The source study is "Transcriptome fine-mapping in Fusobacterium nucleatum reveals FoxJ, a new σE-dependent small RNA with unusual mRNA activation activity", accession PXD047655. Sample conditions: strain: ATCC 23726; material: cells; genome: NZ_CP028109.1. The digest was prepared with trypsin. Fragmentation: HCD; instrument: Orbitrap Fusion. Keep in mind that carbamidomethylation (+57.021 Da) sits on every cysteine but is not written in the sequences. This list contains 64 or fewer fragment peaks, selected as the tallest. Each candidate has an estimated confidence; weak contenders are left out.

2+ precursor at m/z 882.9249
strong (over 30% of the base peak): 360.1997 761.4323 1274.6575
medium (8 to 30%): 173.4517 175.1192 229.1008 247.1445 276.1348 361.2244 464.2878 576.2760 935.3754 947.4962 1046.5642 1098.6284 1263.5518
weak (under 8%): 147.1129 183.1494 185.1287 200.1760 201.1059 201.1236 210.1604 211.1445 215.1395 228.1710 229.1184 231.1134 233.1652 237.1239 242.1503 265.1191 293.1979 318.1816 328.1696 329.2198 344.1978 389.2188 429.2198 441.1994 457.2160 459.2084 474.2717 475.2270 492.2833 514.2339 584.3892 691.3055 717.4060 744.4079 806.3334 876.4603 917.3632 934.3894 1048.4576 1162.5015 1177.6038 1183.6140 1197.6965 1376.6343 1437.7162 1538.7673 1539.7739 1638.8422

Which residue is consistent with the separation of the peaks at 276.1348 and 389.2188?
With a residue mass of 113.0841, leucine or isoleucine (L/I) matches the gap of 113.0840.

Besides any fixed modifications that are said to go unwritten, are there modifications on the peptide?
Yes. Mods: deamidation on N13.

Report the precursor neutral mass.
By the relation M = (m/z − 1.00728) × 2, M is 1763.835 Da.

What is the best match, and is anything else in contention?
  AGFILTNIEDDTN(deam)GAGR, probability 99%

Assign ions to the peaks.
y1+ (175.1192), y4+ (360.1997), y5+ (475.2270), y6+ (576.2760), y7+ (691.3055), y8+ (806.3334), y9+ (935.3754), y10+ (1048.4576), y11+ (1162.5015), y12+ (1263.5518), y13+ (1376.6343), b3+ (276.1348), b4+ (389.2188), y9-H2O+ (917.3632), a4+ (361.2244), internal-GFI (318.1816)

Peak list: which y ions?
y1, y4, y5, y6, y7, y8, y9, y10, y11, y12 and y13.